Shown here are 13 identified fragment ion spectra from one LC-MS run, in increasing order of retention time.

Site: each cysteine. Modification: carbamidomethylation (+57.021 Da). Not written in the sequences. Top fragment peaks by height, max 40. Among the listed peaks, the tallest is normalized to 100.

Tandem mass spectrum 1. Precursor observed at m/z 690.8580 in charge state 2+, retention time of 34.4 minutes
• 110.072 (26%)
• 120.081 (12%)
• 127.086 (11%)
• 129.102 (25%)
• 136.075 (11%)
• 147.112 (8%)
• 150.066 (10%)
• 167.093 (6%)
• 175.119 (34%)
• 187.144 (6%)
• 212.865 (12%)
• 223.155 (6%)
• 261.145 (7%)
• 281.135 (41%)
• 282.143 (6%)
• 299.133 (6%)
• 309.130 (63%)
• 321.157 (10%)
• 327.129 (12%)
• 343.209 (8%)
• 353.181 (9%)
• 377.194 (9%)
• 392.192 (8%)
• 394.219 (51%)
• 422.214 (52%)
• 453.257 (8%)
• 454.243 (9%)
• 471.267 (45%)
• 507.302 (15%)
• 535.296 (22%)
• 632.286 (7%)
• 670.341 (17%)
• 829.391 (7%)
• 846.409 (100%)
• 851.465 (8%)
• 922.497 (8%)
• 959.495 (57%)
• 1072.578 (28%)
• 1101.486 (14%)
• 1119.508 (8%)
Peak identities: imm H at 110.072 | imm Y at 136.075 | y1 at 175.119 | a4 at 281.135 | b4 at 309.130 | y3 at 343.209 | a5 at 394.219 | b5 at 422.214 | y4-H2O at 453.257 | y4-NH3 at 454.243 | y4 at 471.267 | a6 at 507.302 | b6 at 535.296 | y7-NH3 at 829.391 | y7 at 846.409 | y8 at 959.495 | y9 at 1072.578
Assignment: GGGHILPYDQPAR
Posterior probability: 99%
Theoretical neutral mass: 1379.6946 Da; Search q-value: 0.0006; Source protein: Carboxypeptidase (DPMN_057838, A0A9D4C0Z6)

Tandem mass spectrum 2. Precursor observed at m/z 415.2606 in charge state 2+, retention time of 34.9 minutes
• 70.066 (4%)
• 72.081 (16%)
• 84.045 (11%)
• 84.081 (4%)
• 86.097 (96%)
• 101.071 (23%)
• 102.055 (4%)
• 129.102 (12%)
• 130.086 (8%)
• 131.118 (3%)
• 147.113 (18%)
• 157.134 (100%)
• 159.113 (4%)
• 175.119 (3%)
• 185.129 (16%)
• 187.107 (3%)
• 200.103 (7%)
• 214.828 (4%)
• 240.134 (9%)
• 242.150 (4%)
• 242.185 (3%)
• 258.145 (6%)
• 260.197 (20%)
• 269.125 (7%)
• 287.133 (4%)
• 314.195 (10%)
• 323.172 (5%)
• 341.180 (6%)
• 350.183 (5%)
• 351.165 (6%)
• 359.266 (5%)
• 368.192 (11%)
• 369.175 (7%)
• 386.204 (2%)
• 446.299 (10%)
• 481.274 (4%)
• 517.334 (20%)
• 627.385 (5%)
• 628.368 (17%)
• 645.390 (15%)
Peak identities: imm V at 72.081 | imm Q-NH3 at 84.045 | imm K-NH3 at 84.081 | imm L/I at 86.097 | imm Q at 101.071 | y1-H2O at 129.102 | y1-NH3 at 130.086 | y1 at 147.113 | a2 at 157.134 | internal SV-CO at 159.113 | b2 at 185.129 | internal SV at 187.107 | internal QA at 200.103 | internal ASV-H2O at 240.134 | internal LQ at 242.150 | y2-H2O at 242.185 | internal ASV at 258.145 | y2 at 260.197 | internal QAS-H2O at 269.125 | internal QAS at 287.133 | y6-H2O++ at 314.195 | y3 at 359.266 | internal QASV at 386.204 | y4 at 446.299 | y5 at 517.334 | y6-H2O at 627.385 | y6-NH3 at 628.368 | y6 at 645.390
Assignment: ALQASVLK
Posterior probability: 99%
Theoretical neutral mass: 828.5069 Da; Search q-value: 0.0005

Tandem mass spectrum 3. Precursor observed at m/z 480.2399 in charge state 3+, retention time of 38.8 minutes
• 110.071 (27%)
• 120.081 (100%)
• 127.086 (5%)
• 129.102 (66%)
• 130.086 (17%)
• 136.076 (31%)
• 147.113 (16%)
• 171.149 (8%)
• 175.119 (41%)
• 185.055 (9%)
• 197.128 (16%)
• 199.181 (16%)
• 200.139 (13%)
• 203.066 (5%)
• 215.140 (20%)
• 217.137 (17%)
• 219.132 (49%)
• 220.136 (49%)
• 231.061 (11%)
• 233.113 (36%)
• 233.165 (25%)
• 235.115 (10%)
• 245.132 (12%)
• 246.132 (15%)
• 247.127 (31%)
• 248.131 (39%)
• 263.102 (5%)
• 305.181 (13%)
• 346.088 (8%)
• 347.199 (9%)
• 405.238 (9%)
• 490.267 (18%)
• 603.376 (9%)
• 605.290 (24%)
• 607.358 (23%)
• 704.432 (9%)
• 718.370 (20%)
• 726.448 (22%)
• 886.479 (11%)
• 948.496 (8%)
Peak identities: imm F at 120.081 | y1-H2O at 129.102 | y1-NH3 at 130.086 | y1 at 147.113 | y2-H2O at 200.139 | a2 at 233.165 | y3 at 305.181 | internal DDD at 346.088 | y6 at 603.376 | y7 at 704.432 | y9 at 948.496
Assignment: LFDDDETGKISAK
Posterior probability: 90%
Theoretical neutral mass: 1437.6987 Da; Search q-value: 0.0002; Source protein: EF-hand domain-containing protein (DPMN_105617, A0A9D4K3P9)

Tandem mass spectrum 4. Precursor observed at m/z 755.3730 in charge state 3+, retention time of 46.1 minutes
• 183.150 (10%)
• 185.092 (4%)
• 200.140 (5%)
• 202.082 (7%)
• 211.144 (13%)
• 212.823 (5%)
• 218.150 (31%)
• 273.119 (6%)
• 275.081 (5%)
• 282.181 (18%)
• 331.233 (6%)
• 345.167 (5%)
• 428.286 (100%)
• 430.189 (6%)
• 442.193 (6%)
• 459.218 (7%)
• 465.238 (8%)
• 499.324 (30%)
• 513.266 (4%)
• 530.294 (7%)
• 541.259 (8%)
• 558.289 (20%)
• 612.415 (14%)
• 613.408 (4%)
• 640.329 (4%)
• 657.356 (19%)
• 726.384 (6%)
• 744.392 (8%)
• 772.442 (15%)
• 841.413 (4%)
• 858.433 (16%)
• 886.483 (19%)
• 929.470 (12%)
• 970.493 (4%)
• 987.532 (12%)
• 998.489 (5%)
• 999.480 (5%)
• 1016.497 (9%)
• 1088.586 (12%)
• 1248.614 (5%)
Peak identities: internal PL-CO at 183.150 | y2-H2O at 200.140 | internal SN at 202.082 | internal PL at 211.144 | y2 at 218.150 | internal SNA at 273.119 | internal NC at 275.081 | internal LAP at 282.181 | y3 at 331.233 | y4 at 428.286 | b4-NH3 at 442.193 | b4 at 459.218 | b9++ at 465.238 | y5 at 499.324 | a5 at 530.294 | b5-NH3 at 541.259 | b5 at 558.289 | y6 at 612.415 | b6-NH3 at 640.329 | b6 at 657.356 | b7-H2O at 726.384 | b7 at 744.392 | y7 at 772.442 | b8-NH3 at 841.413 | b8 at 858.433 | y8 at 886.483 | b9 at 929.470 | y9-NH3 at 970.493 | y9 at 987.532 | b10-H2O at 998.489 | b10-NH3 at 999.480 | b10 at 1016.497 | y10 at 1088.586 | y11 at 1248.614
Assignment: KTDNVVSNASCTTNCLAPLAK
Posterior probability: 99%
Theoretical neutral mass: 2263.0937 Da; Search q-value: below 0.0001; Source protein: Glyceraldehyde-3-phosphate dehydrogenase (DPMN_123012, A0A9D4GTI0)

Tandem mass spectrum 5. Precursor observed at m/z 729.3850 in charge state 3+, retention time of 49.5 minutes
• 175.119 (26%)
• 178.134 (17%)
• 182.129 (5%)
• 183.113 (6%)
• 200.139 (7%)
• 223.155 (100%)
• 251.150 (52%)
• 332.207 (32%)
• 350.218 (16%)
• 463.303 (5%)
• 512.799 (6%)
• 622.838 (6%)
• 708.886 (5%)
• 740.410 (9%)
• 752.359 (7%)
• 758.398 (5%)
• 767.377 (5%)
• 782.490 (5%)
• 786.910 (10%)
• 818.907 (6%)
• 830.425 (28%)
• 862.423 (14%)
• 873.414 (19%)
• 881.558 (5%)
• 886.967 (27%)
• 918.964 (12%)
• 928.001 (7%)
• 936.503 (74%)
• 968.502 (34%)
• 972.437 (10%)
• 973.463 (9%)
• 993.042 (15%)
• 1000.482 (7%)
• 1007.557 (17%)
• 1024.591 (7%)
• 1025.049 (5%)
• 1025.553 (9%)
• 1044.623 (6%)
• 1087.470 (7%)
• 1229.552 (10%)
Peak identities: y1 at 175.119 | a2 at 223.155 | b2 at 251.150 | b3-H2O at 332.207 | b3 at 350.218 | b4 at 463.303 | y9++ at 512.799 | y6-NH3 at 740.410 | y15-CH4SO++ at 786.910 | y15++ at 818.907 | y16-CH4SO++ at 830.425 | y16++ at 862.423 | y17-CH4SO++ at 886.967 | y17++ at 918.964 | y18-CH4SO++ at 936.503 | y18++ at 968.502 | y19-CH4SO++ at 993.042 | y9-NH3 at 1007.557 | y9 at 1024.591 | y19++ at 1025.049 | y19++ isotope at 1025.553
Assignment: HIVLSGGSTM[Oxidation]YPGLPSRLER
Posterior probability: 90%
Theoretical neutral mass: 2185.1314 Da; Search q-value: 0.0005; Source protein: Actin-related protein 2 (DPMN_071390, A0A9D3Z2V3)

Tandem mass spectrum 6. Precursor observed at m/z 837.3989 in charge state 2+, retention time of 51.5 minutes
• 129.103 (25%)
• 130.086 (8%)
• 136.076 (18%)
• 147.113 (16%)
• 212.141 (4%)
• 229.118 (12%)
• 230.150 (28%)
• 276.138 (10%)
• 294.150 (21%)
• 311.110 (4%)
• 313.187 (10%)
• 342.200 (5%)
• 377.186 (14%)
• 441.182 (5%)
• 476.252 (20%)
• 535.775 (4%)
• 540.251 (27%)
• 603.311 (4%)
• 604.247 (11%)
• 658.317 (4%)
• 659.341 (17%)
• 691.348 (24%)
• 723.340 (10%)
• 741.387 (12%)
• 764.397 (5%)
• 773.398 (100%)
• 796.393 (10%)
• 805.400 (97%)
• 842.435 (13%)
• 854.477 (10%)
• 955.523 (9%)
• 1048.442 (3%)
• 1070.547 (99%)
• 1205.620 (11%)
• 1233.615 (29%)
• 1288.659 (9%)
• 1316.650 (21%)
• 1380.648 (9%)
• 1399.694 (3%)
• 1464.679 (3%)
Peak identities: y1-H2O at 129.103 | y1-NH3 at 130.086 | imm Y at 136.076 | y1 at 147.113 | b2 at 229.118 | y2-CH4SO at 230.150 | y2-H2O at 276.138 | y2 at 294.150 | b3 at 342.200 | y3-CH4SO at 377.186 | y3 at 441.182 | b10++ at 535.775 | y4-CH4SO at 540.251 | y4 at 604.247 | y12++ at 723.340 | b7 at 741.387 | prec-CH4SO++ at 805.400 | b8 at 854.477 | b9 at 955.523 | y8 at 1048.442 | b10 at 1070.547 | a11 at 1205.620 | b11 at 1233.615 | b12-CH4SO at 1316.650 | b12 at 1380.648
Assignment: LDLAGRDLTDYM[Oxidation]M[Oxidation]K
Posterior probability: 99%
Theoretical neutral mass: 1672.7800 Da; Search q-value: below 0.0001

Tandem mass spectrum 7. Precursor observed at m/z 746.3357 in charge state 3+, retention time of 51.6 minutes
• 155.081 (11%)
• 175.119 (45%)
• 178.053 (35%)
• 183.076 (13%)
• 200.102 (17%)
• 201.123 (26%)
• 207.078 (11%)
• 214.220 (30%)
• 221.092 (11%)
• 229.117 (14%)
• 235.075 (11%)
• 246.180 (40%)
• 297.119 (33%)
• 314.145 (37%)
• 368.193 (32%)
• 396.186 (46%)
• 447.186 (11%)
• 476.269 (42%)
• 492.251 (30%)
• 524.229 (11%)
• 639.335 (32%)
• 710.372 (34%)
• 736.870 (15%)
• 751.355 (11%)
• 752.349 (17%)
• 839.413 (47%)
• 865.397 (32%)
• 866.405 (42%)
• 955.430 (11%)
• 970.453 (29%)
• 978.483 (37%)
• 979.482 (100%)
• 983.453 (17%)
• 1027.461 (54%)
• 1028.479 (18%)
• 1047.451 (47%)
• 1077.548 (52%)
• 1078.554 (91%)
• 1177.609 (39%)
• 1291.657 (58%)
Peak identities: a2 at 207.078 | b2 at 235.075 | y2 at 246.180 | y4 at 476.269 | b10++ at 524.229 | y5 at 639.335 | y6 at 710.372 | y7 at 839.413 | y8 at 970.453 | b10-CH4SO at 983.453 | b10 at 1047.451
Assignment: M[Oxidation]SGNGRELGEYGMEAYTEVK
Posterior probability: 90%
Theoretical neutral mass: 2235.9776 Da; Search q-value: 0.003; Source protein: aldehyde dehydrogenase (NAD(+)) (DPMN_103504, A0A9D4HA63)

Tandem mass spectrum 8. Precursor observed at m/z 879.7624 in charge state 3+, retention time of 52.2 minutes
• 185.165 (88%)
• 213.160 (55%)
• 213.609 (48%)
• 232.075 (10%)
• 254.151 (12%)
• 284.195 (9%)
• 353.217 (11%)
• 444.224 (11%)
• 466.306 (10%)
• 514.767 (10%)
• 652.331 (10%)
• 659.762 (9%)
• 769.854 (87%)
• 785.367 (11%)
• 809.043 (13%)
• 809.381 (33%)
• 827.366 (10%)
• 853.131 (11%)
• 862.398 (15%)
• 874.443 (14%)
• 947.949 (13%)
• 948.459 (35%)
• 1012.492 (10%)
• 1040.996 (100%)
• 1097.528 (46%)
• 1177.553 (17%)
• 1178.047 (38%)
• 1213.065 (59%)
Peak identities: a2 at 185.165 | b2 at 213.160 | internal AC at 232.075 | b3 at 284.195 | b4 at 444.224 | y5 at 652.331 | y13++ at 769.854 | y20+++ at 785.367 | y21+++ at 809.043 | y21+++ isotope at 809.381 | y14++ at 827.366 | y16++ at 947.949 | y17++ at 1012.492 | y18++ at 1040.996 | y19++ at 1097.528 | y20++ at 1177.553 | y20++ isotope at 1178.047 | y21++ at 1213.065
Assignment: VIACIGEKLDEREAGNTEAVCFR
Posterior probability: 90%
Theoretical neutral mass: 2636.2687 Da; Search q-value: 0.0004; Source protein: Triosephosphate isomerase (DPMN_130349, A0A9D4H2U0)

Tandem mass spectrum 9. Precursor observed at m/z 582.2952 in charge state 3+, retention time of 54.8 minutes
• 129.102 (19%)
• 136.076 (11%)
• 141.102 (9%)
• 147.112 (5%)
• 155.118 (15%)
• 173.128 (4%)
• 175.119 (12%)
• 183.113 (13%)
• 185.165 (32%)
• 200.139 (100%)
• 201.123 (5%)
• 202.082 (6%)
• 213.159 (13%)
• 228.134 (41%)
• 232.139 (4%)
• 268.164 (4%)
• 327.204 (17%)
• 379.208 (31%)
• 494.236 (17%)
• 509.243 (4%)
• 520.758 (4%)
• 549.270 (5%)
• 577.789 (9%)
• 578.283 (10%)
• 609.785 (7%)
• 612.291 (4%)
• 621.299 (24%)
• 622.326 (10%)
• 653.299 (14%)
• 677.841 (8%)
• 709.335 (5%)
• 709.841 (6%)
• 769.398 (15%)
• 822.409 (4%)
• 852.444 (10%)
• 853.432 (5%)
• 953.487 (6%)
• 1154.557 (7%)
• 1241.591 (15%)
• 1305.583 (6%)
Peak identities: internal LS-CO at 173.128 | y1 at 175.119 | internal LS-H2O at 183.113 | internal IV-CO at 185.165 | a2 at 200.139 | internal LS at 201.123 | internal SGG at 202.082 | internal IV at 213.159 | b2 at 228.134 | y2 at 232.139 | b3 at 327.204 | y3 at 379.208 | y4 at 494.236 | y8++ at 509.243 | y11++ at 609.785 | y12-CH4SO++ at 621.299 | y5 at 622.326 | y12++ at 653.299 | y13-CH4SO++ at 677.841 | y13++ at 709.841 | y6 at 769.398 | y8-CH4SO at 953.487 | y11-CH4SO at 1154.557 | y12-CH4SO at 1241.591 | y12 at 1305.583
Assignment: NIVLSGGSTM[Oxidation]FKDFGR
Posterior probability: 99%
Theoretical neutral mass: 1743.8614 Da; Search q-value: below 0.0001; Source protein: Actin-related protein 3 (DPMN_061012, A0A9D4C722)

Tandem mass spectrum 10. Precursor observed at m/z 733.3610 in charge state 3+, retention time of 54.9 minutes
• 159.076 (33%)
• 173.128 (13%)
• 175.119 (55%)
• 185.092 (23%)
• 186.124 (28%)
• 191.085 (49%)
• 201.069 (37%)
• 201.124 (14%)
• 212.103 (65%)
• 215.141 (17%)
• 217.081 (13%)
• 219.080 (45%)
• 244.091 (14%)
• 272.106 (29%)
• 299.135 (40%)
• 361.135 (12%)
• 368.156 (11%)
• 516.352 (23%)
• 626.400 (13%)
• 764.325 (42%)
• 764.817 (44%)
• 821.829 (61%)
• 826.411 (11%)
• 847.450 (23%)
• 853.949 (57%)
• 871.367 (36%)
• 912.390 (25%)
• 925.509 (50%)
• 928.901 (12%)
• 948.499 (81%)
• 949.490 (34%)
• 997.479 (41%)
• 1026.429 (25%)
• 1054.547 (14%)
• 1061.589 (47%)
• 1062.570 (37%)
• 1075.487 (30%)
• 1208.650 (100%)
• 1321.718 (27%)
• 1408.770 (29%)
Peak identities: internal SA at 159.076 | internal SI-CO at 173.128 | a2 at 191.085 | b2-H2O at 201.069 | internal SI at 201.124 | internal PN at 212.103 | internal LT at 215.141 | internal TD at 217.081 | b2 at 219.080 | b3-H2O at 272.106 | internal PNS at 299.135 | internal SASD at 361.135 | y4 at 516.352 | y7 at 847.450 | y15++ at 853.949 | y8 at 948.499 | y9 at 1061.589 | y10 at 1208.650 | y12 at 1408.770
Assignment: MSASDPNSSIFLTDTDKQIK
Posterior probability: 90%
Theoretical neutral mass: 2197.0573 Da; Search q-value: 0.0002; Source protein: Tryptophan--tRNA ligase, cytoplasmic (DPMN_097311, A0A9D4R5M3)

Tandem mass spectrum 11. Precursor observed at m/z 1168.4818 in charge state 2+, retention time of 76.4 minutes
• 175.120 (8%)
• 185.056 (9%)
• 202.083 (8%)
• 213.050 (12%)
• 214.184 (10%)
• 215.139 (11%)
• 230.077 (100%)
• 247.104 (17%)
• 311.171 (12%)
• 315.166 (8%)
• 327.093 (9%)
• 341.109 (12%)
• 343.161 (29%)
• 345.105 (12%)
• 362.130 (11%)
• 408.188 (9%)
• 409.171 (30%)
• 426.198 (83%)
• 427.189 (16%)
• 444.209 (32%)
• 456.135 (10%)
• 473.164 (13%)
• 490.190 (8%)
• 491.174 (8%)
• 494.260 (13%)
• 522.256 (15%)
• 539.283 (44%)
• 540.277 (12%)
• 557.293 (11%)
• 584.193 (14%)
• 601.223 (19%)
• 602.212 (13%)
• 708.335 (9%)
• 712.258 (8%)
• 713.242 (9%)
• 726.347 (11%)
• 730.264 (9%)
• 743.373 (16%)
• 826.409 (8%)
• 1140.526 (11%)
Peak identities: a2 at 202.083 | b2-NH3 at 213.050 | internal LT at 215.139 | b2 at 230.077 | y2 at 247.104 | a3 at 315.166 | b3 at 343.161 | y3-NH3 at 345.105 | y3 at 362.130 | b4-H2O at 426.198 | b4 at 444.209 | y4-H2O at 473.164 | internal WTSD at 490.190 | y4 at 491.174 | b5-H2O at 539.283 | b5 at 557.293 | y5-H2O at 601.223 | b6-NH3 at 726.347 | y6-NH3 at 730.264 | b6 at 743.373 | b7-H2O at 826.409
Assignment: DNLTLWTSDAQNDDQQEDNN
Posterior probability: 90%
Theoretical neutral mass: 2334.9473 Da; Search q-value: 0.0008; Source protein: 14-3-3 domain-containing protein (DPMN_187485, A0A9D4I938)

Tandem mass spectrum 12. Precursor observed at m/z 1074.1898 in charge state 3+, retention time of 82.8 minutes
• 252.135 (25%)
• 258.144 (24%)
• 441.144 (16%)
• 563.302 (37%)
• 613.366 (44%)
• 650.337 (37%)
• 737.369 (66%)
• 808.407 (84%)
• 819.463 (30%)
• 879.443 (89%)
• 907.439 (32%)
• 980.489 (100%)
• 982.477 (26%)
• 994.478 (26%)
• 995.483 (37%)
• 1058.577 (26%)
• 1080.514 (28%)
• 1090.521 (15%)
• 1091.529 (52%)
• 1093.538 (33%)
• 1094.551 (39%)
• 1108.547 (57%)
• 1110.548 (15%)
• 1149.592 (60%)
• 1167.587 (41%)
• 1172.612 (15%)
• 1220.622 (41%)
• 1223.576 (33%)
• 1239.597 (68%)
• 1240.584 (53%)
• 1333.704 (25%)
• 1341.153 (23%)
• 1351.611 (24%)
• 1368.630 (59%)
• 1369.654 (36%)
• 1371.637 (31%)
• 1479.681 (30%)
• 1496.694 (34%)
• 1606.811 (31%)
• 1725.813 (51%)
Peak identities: y2-H2O at 258.144 | y5 at 563.302 | y6 at 650.337 | y7 at 737.369 | y8 at 808.407 | y9 at 879.443 | y10 at 980.489 | b16-H2O++ at 982.477 | y11-H2O at 1090.521 | y11-NH3 at 1091.529 | y11 at 1108.547 | b9 at 1149.592 | b10 at 1220.622 | y12 at 1239.597 | b11 at 1333.704 | y13-NH3 at 1351.611 | y13 at 1368.630 | y14-NH3 at 1479.681 | y14 at 1496.694
Assignment: DIKEKLCYVALDFEQEMQTAASSSSLEK
Posterior probability: 90%
Theoretical neutral mass: 3219.5315 Da; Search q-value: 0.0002

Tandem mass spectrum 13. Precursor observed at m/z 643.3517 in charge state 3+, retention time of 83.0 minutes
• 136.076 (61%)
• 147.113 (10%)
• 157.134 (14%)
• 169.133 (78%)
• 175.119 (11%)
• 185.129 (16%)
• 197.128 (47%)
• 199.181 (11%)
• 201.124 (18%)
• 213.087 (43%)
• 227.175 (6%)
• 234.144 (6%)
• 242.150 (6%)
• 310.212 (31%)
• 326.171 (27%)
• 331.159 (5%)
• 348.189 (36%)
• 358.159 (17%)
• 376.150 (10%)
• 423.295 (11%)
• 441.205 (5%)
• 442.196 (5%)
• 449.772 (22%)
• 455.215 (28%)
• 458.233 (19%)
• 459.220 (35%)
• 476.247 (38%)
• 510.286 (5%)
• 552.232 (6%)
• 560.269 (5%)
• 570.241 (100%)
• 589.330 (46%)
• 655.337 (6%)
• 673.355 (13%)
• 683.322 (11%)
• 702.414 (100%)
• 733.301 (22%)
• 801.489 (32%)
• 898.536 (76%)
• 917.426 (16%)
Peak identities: imm Y at 136.076 | y1 at 147.113 | a2 at 157.134 | internal PV-CO at 169.133 | b2 at 185.129 | internal PV at 197.128 | internal LI-CO at 199.181 | internal PD at 213.087 | internal LI at 227.175 | y2 at 234.144 | internal IQ at 242.150 | internal IPV at 310.212 | internal PDL at 326.171 | y3-NH3 at 331.159 | b3 at 348.189 | internal DLE at 358.159 | internal YPD at 376.150 | internal IPVL at 423.295 | y8++ at 449.772 | internal PDLE at 455.215 | y4-H2O at 458.233 | y4-NH3 at 459.220 | y4 at 476.247 | b5 at 560.269 | internal PDLED at 570.241 | y5 at 589.330 | b6 at 673.355 | internal PDLEDI at 683.322 | y6 at 702.414 | y7 at 801.489 | y8 at 898.536 | b8 at 917.426
Assignment: LAYPDLEDIPVLIQNSK
Posterior probability: 99%
Theoretical neutral mass: 1927.0302 Da; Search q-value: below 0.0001; Source protein: arginine--tRNA ligase (DPMN_108013, A0A9D4K7R2)

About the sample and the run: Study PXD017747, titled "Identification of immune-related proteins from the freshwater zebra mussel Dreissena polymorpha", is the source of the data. The sample originates from Dreissena polymorpha. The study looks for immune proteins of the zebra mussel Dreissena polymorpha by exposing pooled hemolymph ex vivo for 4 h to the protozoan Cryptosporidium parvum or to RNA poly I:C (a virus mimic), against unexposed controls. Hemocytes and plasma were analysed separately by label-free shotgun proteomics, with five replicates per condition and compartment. Digestion: trypsin. Spectra were acquired on Q Exactive HF.